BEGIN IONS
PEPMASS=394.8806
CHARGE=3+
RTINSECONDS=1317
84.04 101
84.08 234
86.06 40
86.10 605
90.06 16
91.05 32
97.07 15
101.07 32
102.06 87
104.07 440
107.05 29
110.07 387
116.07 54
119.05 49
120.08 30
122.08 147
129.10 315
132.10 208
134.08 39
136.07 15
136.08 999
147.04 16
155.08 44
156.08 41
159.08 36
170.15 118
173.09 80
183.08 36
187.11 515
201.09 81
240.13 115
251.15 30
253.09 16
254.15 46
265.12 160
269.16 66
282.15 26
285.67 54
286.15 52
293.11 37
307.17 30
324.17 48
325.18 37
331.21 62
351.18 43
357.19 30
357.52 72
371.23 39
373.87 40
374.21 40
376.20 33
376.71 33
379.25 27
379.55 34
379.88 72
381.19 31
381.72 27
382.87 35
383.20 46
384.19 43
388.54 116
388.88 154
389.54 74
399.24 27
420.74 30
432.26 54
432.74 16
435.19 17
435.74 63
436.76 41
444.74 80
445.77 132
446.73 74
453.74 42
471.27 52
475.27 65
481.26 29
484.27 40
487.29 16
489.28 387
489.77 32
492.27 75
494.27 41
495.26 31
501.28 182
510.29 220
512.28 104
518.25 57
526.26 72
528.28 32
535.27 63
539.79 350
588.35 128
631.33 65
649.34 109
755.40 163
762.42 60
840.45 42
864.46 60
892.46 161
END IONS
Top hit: YEKIHKDHL 99%
Modified residues: none
Mass error: +0.6 ppm
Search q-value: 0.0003
Observed mass: 1181.620 Da
Ion assignments:
mz,ion
132.10,y1+
269.16,y2+
384.19,y3+
512.28,y4+
649.34,y5+
325.18,y5++
762.42,y6+
381.72,y6++
445.77,y7++
510.29,y8++
293.11,b2+
526.26,b8++
251.15,y2-H2O+
494.27,y4-H2O+
495.26,y4-NH3+
631.33,y5-H2O+
436.76,y7-H2O++
501.28,y8-H2O++
265.12,a2+
388.88,precursor-H2O+++
371.23,int(EKI)
379.25,int(KIH)
381.19,int(HKD)
518.25,int(HKDH)
84.04,imm. E-H2O
84.08,imm. K-NH3
86.10,imm. L/I
102.06,imm. E
110.07,imm. H
136.08,imm. Y

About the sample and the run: The sample under study is from Homo sapiens. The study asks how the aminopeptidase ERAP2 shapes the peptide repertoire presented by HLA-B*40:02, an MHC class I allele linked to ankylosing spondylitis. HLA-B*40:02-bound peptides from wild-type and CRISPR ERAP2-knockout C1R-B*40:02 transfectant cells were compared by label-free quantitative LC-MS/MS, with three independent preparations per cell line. Sample details: strain: HMy2.C1R transfected with HLA-B*40:02; material: B lymphoblastoid cells; extract: HLA class I-bound peptides (W6/32 immunoaffinity, acid elution). These peptides were analyzed without prior protease digestion. Mass spectrometer Q Exactive, fragmentation HCD.